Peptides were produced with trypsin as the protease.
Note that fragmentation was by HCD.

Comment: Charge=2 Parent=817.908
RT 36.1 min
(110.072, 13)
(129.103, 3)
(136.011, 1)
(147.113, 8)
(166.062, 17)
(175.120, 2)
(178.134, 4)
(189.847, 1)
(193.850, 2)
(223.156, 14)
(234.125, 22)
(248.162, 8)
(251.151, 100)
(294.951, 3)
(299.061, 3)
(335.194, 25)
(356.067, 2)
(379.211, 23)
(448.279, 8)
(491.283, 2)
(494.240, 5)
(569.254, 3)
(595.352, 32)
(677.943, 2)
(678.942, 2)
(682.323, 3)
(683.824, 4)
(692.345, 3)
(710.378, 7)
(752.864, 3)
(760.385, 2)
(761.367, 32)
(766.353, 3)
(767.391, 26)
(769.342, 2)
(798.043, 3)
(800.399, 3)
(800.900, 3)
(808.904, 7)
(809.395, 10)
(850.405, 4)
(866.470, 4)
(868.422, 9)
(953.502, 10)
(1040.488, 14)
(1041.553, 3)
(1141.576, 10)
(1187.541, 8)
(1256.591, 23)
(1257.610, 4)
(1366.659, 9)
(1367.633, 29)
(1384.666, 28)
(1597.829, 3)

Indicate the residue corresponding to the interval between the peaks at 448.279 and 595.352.
The match is phenylalanine (F): gap 147.073, residue mass 147.068.

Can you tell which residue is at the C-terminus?
Lysine, written K.

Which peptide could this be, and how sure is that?
LHQDTSSVGN(+0.98)FISTK
ID confidence: 0.99

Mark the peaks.
110.072 is Imm-H, 129.103 is y_1-18, 147.113 is y_1, 223.156 is a_2, 248.162 is y_2, 251.151 is b_2, 335.194 is y_3, 379.211 is b_3, 448.279 is y_4, 494.240 is b_4, 595.352 is y_5, 682.323 is b_6, 683.824 is y_13-18(2+), 710.378 is y_6, 752.864 is y_14-17(2+), 761.367 is y_14(2+), 767.391 is y_7, 769.342 is b_7, 808.904 is precursor-18(2+), 809.395 is precursor-17(2+), 850.405 is b_8-18, 866.470 is y_8, 868.422 is b_8, 953.502 is y_9, 1141.576 is y_11, 1187.541 is b_11, 1256.591 is y_12, 1366.659 is y_13-18, 1367.633 is y_13-17, 1384.666 is y_13

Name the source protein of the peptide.
Protein-glutamine gamma-glutamyltransferase 5 (TGM5, O43548), residues 416 to 430.

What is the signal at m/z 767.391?
That peak, m/z 767.391, is y_7: the last 7 residues (GNFISTK), charge 1+.

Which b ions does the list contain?
b2, b3, b4, b6, b7, b8 and b11.

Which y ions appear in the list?
y1, y2, y3, y4, y5, y6, y7, y8, y9, y11, y12, y13 and y14.